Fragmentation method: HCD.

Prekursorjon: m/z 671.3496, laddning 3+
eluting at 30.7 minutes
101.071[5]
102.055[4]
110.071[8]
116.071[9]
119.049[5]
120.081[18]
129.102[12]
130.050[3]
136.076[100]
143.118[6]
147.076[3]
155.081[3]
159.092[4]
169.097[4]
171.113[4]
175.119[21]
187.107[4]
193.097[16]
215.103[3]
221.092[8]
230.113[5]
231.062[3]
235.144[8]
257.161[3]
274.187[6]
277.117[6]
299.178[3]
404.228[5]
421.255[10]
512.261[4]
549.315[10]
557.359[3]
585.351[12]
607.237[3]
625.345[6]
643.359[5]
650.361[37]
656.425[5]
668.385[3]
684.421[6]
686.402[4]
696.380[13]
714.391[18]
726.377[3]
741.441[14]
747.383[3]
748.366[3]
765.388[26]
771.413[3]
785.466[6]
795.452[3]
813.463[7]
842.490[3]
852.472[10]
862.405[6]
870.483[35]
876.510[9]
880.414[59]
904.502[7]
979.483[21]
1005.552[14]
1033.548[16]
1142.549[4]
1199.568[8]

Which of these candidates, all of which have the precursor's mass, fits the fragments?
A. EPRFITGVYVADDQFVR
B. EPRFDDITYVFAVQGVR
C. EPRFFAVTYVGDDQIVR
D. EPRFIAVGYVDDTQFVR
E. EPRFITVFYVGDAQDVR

D. Count of matched b and y ions: 5 for A, 2 for B, 3 for C, 15 for D and 3 for E.

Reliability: 99%
Peak labels:
101.071 → imm(Q)
102.055 → a(1)
120.081 → imm(F)
136.076 → imm(Y)
143.118 → internal AV-CO
171.113 → internal AV
175.119 → y(1)
187.107 → internal VD-CO
193.097 → internal GY-CO
215.103 → internal VD
221.092 → internal GY
230.113 → internal TQ
231.062 → internal DD
257.161 → y(2)-NH3
274.187 → y(2)
404.228 → y(3)-NH3
421.255 → y(3)
512.261 → b(4)-H2O
549.315 → y(4)
585.351 → internal PRFIA
625.345 → b(5)-H2O
643.359 → b(5)
650.361 → y(5)
684.421 → internal PRFIAV
686.402 → a(6)
696.380 → b(6)-H2O
714.391 → b(6)
747.383 → y(6)-H2O
748.366 → y(6)-NH3
765.388 → y(6)
785.466 → a(7)
795.452 → b(7)-H2O
813.463 → b(7)
842.490 → a(8)
852.472 → b(8)-H2O
862.405 → y(7)-H2O
870.483 → b(8)
880.414 → y(7)
979.483 → y(8)
1005.552 → a(9)
1033.548 → b(9)
1142.549 → y(9)
1199.568 → y(10)